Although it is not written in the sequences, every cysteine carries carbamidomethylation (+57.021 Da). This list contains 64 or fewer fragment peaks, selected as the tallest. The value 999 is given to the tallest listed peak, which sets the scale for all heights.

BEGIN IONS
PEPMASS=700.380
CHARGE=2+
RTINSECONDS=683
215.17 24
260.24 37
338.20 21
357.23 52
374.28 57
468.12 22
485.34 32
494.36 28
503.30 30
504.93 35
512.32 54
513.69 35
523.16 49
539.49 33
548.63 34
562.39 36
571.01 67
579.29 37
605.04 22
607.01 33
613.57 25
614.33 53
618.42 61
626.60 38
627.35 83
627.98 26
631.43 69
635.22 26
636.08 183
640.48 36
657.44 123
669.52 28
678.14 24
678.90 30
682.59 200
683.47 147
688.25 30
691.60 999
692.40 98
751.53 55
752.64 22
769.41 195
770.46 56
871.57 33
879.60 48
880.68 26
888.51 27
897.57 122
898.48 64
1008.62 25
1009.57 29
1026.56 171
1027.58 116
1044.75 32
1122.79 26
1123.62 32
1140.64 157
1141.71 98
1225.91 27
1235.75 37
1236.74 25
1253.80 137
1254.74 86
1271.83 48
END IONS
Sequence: ELIRQEQENLK
Probability: 99%
Formula: C59H102N18O21; Explained intensity: 66%; Bond coverage: 9 of 10; Protein: Uncharacterized protein (Tb06.26G9.580, Q587C2); Residues: 77-87; Species: Trypanosoma brucei; Measured neutral mass: 1398.745 Da
Peaks accounted for: 215.17 = a2, 260.24 = y2, 338.20 = b3-H2O, 357.23 = y3-NH3, 374.28 = y3, 485.34 = y4-H2O, 494.36 = b4-H2O, 503.30 = y4, 512.32 = b4, 614.33 = y5-NH3, 631.43 = y5, 636.08 = y10^2, 640.48 = b5, 691.60 = parent-H2O^2, 751.53 = b6-H2O, 752.64 = b6-H2O M+1, 769.41 = b6, 770.46 = b6 M+1, 871.57 = y7-NH3, 879.60 = b7-H2O, 880.68 = b7-H2O M+1, 888.51 = y7, 897.57 = b7, 898.48 = b7 M+1, 1008.62 = b8-H2O, 1009.57 = b8-NH3, 1026.56 = b8, 1044.75 = y8, 1123.62 = b9-NH3, 1140.64 = b9, 1141.71 = b9 M+1, 1235.75 = b10-H2O, 1253.80 = b10, 1254.74 = b10 M+1

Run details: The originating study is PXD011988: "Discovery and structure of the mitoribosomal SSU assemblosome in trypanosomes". Derived from Trypanosoma brucei brucei TREU927. Sample conditions: strain: TREU927; material: affinity-purified mitoribosomal small subunit assembly intermediate. Enzymatic digestion was performed using trypsin. Measured on LTQ Orbitrap Elite. Fragment m/z values are accurate only to about 0.5.